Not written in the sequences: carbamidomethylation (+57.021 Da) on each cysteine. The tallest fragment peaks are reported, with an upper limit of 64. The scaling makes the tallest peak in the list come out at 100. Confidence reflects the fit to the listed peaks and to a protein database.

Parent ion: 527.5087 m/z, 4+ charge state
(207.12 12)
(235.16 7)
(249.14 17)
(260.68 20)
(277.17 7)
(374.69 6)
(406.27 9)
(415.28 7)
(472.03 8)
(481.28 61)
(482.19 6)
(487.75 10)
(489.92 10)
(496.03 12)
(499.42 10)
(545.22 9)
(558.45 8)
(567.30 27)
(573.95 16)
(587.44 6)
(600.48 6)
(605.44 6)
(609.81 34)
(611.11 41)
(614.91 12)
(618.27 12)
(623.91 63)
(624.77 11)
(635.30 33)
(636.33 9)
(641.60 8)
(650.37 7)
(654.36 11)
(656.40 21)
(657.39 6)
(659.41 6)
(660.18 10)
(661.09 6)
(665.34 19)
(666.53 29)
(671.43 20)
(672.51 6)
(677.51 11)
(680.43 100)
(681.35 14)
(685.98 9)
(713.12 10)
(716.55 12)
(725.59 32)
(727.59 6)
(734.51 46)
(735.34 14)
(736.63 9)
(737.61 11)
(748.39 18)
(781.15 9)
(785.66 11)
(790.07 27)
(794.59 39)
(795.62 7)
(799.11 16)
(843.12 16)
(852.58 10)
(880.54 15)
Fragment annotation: 406.27: y3 +MKK; 260.68: y4 2+ +N; 635.30: y5 +D; 748.39: y6 +L; 374.69: y6 2+; 573.95: y10 2+; 650.37: y11 2+ +D(ca); 685.98: y12 2+ +A; 734.51: y13 2+ +P; 799.11: y14 2+ +E; 880.54: y15 2+ +Y; 587.44: y15 3+; 611.11: y16 3+ +A; 277.17: b2 +LY; 481.28: b8 2+; 567.30: b10 2+ +TA; 623.91: b11 2+ +L; 680.43: b12 2+ +L; 794.59: b14 2+ +LD; 618.27: y5-NH3; 558.45: b10-H2O 2+; 614.91: b11-H2O 2+; 671.43: b12-H2O 2+; 249.14: a2; 636.33: y5 isotope
Possible peptides: {"LYAYEPADTALLLDNMKK with a calcium ion in place of two protons (+37.947 Da) (unlocalised)": 0.90}
Source protein: Anterior gradient protein 2 homolog (AGR2, O95994); Residues: 149-166; Protein's organism: Homo sapiens; Neutral mass: 2106.006 Da

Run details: The sample was obtained from Homo sapiens. Experimental condition: strain: T47D; material: cell lysate pull-down eluate; medium: DMEM high glucose with 10% fetal bovine serum. Proteolysis: trypsin. Instrument: LTQ Orbitrap Velos; fragmentation: CID. Fragment m/z values are accurate only to about 0.5.